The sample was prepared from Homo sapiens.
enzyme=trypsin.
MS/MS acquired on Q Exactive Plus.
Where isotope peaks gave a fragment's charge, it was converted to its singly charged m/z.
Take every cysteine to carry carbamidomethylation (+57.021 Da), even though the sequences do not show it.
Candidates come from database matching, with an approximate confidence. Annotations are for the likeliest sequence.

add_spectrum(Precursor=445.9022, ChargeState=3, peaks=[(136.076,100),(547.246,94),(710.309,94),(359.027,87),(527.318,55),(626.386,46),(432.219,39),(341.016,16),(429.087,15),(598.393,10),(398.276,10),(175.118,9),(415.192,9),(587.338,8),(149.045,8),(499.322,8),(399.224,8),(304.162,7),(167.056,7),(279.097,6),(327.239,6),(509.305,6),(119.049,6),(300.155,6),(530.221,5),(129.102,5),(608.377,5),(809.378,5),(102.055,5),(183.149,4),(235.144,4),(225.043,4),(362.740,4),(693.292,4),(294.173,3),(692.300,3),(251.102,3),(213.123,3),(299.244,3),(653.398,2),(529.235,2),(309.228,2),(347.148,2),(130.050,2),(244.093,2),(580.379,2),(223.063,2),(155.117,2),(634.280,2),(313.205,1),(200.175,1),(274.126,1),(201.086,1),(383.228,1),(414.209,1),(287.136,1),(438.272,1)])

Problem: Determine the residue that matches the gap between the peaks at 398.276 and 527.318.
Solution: The peaks are 129.042 apart, matching glutamate (E) with residue mass 129.043.

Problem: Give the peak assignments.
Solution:
- imm E, 102.055
- imm Y, 136.076
- b3-H2O++, 155.117
- y1, 175.118
- a2, 200.175
- internal-AE, 201.086
- internal-DQ, 244.093
- internal-YD-CO, 251.102
- y4++, 274.126
- internal-YD, 279.097
- y2-NH3, 287.136
- a3, 299.244
- internal-VAE, 300.155
- y2, 304.162
- b3-H2O, 309.228
- b3, 327.239
- y5-NH3++, 347.148
- b4, 398.276
- internal-VVAE, 399.224
- y3-H2O, 414.209
- y3-NH3, 415.192
- y3, 432.219
- a5, 499.322
- b5-H2O, 509.305
- b5, 527.318
- y4-H2O, 529.235
- y4-NH3, 530.221
- y4, 547.246
- a6, 598.393
- b6-H2O, 608.377
- b6, 626.386
- y5-H2O, 692.300
- y5, 710.309
- y6, 809.378

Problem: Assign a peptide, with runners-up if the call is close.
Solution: KVVAEVYDQER
Confidence in the match: very high

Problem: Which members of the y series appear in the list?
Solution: y1, y2, y3, y4, y5 and y6.